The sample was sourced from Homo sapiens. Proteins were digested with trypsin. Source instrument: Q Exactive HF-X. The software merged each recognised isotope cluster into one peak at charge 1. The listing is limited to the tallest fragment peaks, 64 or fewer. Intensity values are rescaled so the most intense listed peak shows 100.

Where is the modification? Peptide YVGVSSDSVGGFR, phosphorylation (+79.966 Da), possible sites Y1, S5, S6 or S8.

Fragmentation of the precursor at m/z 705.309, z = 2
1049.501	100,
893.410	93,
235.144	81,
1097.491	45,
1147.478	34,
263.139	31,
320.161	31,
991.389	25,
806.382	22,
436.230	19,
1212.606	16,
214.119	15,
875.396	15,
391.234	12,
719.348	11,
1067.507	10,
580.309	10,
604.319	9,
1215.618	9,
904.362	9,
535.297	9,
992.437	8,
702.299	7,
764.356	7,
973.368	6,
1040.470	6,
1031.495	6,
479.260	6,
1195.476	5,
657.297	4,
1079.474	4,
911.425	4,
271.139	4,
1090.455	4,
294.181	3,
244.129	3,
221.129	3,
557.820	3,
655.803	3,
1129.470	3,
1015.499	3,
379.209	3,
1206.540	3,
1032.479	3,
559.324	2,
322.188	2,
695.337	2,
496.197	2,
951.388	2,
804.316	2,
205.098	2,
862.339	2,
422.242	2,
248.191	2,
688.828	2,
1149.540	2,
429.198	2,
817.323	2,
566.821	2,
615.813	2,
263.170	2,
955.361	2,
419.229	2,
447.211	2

S8, not S6, is consistent with y6 at 702.299 and y7 at 817.323. For y6 at 702.299, y7 at 817.323 and y8 at 904.362, S8 gives a match and placement on S5 gives none. Evidence: b2 at 263.139, b3 at 320.161 and y11 at 1147.478. Fits S8. Does not fit Y1. The site is S8, and the peptide is written YVGVSSDS[Phospho]VGGFR.

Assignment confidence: very strong
Annotation:
internal GF: 205.098
internal VGG: 214.119
a2: 235.144
internal GVS: 244.129
b2: 263.139
b3: 320.161
y2: 322.188
y3: 379.209
a4: 391.234
b4: 419.229
y4: 436.230
y9-H3PO4^2+: 447.211
y9^2+: 496.197
y5: 535.297
y6-H3PO4: 604.319
y6: 702.299
y7-H3PO4: 719.348
y8-H3PO4: 806.382
y7: 817.323
y9-H3PO4: 893.410
y8: 904.362
y9: 991.389
y11-H3PO4: 1049.501
y10: 1090.455
y11-H2O: 1129.470
y11: 1147.478